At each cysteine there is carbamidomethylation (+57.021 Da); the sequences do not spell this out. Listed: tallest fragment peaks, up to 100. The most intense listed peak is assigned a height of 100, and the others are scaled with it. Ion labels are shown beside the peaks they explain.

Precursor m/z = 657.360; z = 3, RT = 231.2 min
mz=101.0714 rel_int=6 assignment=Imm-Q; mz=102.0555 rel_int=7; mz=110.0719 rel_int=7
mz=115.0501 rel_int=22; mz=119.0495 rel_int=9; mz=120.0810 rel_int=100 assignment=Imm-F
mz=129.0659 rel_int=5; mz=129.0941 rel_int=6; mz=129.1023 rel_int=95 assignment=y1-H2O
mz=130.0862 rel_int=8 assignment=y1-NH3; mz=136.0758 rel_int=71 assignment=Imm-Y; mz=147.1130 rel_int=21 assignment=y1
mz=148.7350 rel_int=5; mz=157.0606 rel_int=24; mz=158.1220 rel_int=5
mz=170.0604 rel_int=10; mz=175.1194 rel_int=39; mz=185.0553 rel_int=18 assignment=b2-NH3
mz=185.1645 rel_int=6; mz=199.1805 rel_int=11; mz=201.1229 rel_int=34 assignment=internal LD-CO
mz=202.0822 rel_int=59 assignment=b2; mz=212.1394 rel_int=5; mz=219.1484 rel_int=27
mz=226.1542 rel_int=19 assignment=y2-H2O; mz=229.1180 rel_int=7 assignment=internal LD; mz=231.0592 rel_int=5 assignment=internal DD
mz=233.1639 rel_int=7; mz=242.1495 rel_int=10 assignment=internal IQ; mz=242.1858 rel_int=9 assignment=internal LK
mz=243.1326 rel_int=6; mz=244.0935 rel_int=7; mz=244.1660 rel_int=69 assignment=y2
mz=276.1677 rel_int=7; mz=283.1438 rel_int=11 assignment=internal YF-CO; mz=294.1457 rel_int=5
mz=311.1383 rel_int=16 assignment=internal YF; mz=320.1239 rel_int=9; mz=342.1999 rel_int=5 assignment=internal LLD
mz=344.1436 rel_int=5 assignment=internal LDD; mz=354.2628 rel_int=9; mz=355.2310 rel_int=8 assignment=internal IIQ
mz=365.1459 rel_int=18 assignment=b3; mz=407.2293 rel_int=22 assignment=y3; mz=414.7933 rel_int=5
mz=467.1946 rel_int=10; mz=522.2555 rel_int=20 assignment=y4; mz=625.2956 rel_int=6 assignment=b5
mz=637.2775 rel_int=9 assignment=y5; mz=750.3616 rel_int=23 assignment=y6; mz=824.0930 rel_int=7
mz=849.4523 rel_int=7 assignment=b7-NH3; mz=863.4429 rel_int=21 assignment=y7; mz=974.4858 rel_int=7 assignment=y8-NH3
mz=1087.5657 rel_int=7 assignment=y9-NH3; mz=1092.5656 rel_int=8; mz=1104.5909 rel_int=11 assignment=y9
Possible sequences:
- SNYFLKIIQLLDDYPK (99%)
Molecular formula: C94H144N20O26; Theoretical neutral mass: 1969.0561 Da; Observed mass: 1969.058 Da; Order taken from the database: S1-N2, F4-L5, K6-I7, I8-Q9

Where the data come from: Sample: Homo sapiens. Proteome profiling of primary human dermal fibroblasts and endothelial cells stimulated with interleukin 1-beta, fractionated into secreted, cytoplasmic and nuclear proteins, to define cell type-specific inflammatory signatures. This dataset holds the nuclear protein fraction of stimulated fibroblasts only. Conditions of this sample: material: fibroblast cells; treatment: interleukin 1-beta; extract: nuclear protein fraction; method: data-dependent LC-MS/MS, Q Exactive, label-free. The protein sample was treated with trypsin for digestion. The experiment used HCD for fragmentation.